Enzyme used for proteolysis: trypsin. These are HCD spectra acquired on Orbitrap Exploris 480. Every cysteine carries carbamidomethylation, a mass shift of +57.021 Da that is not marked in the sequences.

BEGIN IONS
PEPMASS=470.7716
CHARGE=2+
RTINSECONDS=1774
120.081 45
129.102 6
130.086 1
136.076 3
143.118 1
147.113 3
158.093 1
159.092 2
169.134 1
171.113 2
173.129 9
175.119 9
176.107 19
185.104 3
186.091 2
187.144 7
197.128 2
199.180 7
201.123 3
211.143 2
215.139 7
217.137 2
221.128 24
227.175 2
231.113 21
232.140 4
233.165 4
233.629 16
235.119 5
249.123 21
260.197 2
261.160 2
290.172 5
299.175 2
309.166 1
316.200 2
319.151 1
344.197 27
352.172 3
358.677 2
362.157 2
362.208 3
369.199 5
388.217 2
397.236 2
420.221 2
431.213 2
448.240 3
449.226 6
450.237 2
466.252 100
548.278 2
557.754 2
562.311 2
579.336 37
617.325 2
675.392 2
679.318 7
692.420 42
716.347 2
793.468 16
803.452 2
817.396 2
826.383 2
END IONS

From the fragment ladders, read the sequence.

The precursor appears at m/z 470.7716 with charge 2+; its neutral mass is 939.529 Da.

In the y series, reading runs from the C-terminus and begins at water plus a proton (19.018):
y1 175.119: +156.101 = R
y2 232.140: +57.021 = G
y3 369.199: +137.059 = H
y4 466.252: +97.053 = P
y5 579.336: +113.084 = L/I
y6 692.420: +113.084 = L/I
y7 793.468: +101.048 = T
The last y ion falls 147.07 short of MH+, which corresponds to F

From the N-terminus, the b series, with one proton (1.007) as its origin:
b2 249.123: +248.116 = maybe F + T; order not shown
b3 362.208: +113.085 = L/I

The match is FTLLPHGR (calculated mass 939.529 Da). The steps do not tell L from I, so the letters chosen there are not shown by the ladders.

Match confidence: 99%
Peak labels:
imm. F: 120.081
y1-17: 158.093
y1: 175.119
int TL-28: 187.144
int TL-18: 197.128
int LL-28: 199.180
int LP: 211.143
int TL: 215.139
a2: 221.128
int LL: 227.175
b2-18: 231.113
y2: 232.140
y4^2+: 233.629
int PH: 235.119
b2: 249.123
y5^2+: 290.172
b3-18: 344.197
y3-17: 352.172
b3: 362.208
y3: 369.199
y7^2+: 397.236
y4-18: 448.240
y4-17: 449.226
y4: 466.252
y5-17: 562.311
y5: 579.336
y6-17: 675.392
y6: 692.420
y7: 793.468